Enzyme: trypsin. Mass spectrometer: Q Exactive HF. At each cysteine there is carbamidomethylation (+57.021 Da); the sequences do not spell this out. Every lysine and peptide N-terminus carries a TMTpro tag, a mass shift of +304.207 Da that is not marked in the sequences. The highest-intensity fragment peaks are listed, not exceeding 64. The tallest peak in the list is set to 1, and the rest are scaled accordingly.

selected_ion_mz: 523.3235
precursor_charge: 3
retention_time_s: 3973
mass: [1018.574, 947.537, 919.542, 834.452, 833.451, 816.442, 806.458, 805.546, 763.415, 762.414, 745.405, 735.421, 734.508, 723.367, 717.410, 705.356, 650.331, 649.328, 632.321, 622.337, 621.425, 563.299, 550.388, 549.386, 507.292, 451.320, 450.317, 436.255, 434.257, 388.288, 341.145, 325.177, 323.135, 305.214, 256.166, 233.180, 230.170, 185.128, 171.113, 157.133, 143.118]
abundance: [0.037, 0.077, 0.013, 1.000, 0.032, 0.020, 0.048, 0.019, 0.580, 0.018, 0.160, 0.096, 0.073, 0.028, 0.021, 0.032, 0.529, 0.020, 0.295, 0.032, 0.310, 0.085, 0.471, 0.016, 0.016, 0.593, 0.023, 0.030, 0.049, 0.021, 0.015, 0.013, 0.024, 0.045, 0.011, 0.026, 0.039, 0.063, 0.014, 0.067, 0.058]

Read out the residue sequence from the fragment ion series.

For the precursor at m/z 523.3235 in charge state 3+, the neutral mass is 1566.949 Da.

y series | from C-terminus | start H2O + H+ (19.018):
y1 451.320: +432.302 = K(+304.21)
y2 550.388: +99.068 = V
y3 621.425: +71.037 = A
y4 734.508: +113.083 = L/I
y5 805.546: +71.038 = A
Remaining mass between the last y ion and MH+: 762.41 = unidentified residues

b series read N-terminus first; origin at a proton (1.007):
b1 434.257: +433.250 = E with the terminal +304.21
b2 563.299: +129.042 = E
b3 650.331: +87.032 = S
b4 763.415: +113.084 = L/I
b5 834.452: +71.037 = A
b6 947.537: +113.085 = L/I
b7 1018.574: +71.037 = A
What remains between the final b ion and the whole peptide (MH+, less water)? 531.37 = a gap that could be K(+304.21) + V

matched_peptide = EESLALAVK; calculated_mass = 1566.948 Da. These steps cannot tell L from I.

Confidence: 99%
Peak identities:
y1+	451.320
y2+	550.388
y3+	621.425
y4+	734.508
y5+	805.546
b1+	434.257
b2+	563.299
b3+	650.331
b4+	763.415
b5+	834.452
b6+	947.537
b7+	1018.574
b3-H2O+	632.321
b4-H2O+	745.405
b5-H2O+	816.442
a3+	622.337
a4+	735.421
a5+	806.458
a6+	919.542
int AV-CO	143.118
int LA-CO	157.133
int AV	171.113
int LA	185.128
int ALA	256.166
whole tag	305.214